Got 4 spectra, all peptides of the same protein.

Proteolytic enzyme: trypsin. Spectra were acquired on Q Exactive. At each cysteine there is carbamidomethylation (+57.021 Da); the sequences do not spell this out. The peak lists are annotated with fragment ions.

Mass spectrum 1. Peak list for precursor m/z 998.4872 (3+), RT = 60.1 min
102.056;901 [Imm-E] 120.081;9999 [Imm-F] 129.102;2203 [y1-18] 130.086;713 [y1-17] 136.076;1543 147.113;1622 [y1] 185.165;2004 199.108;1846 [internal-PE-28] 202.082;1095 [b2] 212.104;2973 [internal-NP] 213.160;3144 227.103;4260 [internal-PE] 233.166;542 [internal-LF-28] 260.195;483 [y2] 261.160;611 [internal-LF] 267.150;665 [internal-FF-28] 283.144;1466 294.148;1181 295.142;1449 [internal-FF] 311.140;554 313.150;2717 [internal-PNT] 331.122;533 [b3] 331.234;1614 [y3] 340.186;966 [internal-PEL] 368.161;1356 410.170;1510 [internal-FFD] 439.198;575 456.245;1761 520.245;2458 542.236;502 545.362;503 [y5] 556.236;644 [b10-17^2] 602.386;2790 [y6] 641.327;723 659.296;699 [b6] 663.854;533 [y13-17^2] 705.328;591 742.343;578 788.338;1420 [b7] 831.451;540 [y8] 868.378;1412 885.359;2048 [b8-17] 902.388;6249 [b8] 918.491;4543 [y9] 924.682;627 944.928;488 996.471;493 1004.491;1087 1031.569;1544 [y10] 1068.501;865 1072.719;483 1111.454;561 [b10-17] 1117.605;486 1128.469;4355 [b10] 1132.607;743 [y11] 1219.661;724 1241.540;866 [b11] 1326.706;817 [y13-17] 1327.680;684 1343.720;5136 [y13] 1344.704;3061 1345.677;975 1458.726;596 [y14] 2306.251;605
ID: NSEKAEENPELFFDPNTLSNDGTIALK
Confidence: 0.99
Other possibilities: none

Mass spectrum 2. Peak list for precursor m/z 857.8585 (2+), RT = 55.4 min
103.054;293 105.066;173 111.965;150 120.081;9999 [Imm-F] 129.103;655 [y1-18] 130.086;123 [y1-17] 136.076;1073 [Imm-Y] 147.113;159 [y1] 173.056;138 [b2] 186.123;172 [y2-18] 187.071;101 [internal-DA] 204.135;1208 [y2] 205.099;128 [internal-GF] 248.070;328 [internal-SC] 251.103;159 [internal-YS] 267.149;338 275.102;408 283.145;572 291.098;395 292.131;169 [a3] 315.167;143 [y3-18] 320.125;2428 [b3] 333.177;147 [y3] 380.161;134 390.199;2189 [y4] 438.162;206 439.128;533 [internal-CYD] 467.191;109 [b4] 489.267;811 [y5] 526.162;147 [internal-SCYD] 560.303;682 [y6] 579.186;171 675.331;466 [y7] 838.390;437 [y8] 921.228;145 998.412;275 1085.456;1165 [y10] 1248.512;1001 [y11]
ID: DGFFYSCYDAVGEGK
Confidence: 0.99
Other possibilities: none

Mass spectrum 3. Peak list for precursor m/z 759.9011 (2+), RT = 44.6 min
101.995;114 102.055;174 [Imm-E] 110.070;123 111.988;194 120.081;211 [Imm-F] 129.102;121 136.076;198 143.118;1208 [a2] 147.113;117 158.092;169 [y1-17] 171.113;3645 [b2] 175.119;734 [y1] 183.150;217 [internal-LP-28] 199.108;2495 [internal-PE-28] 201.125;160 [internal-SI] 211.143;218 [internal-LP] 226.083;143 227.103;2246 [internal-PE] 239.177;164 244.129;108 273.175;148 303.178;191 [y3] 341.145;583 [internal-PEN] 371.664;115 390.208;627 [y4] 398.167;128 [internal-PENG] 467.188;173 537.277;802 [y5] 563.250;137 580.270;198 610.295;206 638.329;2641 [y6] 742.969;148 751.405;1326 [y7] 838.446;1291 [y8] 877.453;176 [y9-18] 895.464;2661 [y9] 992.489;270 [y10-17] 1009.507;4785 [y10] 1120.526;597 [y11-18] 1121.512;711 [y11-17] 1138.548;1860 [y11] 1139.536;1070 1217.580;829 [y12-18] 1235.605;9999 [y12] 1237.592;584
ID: VALPENGSITFSGAR
Confidence: 0.99
Other possibilities: none

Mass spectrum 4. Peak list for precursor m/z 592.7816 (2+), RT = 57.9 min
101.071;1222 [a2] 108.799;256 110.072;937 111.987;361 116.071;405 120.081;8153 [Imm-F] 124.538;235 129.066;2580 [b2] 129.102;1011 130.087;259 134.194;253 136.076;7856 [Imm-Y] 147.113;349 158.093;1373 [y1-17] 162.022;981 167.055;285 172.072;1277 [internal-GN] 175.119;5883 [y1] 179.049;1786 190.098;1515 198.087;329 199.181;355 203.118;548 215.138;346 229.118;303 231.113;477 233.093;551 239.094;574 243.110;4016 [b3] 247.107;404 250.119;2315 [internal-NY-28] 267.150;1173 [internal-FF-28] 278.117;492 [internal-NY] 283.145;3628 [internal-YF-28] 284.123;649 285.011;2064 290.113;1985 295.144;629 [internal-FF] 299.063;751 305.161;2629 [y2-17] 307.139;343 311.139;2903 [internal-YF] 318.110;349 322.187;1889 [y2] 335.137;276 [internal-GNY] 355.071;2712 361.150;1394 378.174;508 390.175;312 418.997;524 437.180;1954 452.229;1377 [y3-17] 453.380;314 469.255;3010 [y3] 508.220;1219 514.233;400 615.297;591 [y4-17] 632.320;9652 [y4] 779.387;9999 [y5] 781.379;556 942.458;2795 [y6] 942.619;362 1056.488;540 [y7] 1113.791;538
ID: AGNYFYFFR
Confidence: 0.99
Other possibilities: none

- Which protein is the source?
  prolyl oligopeptidase (TPE_0822, S5ZYW0, Treponema pedis).

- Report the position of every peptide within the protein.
  AGNYFYFFR (75-83), NSEKAEENPELFFDPNTLSNDGTIALK (98-124), DGFFYSCYDAVGEGK (177-191), VALPENGSITFSGAR (362-376).

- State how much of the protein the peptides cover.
  Covered residues: 66/687 (10%).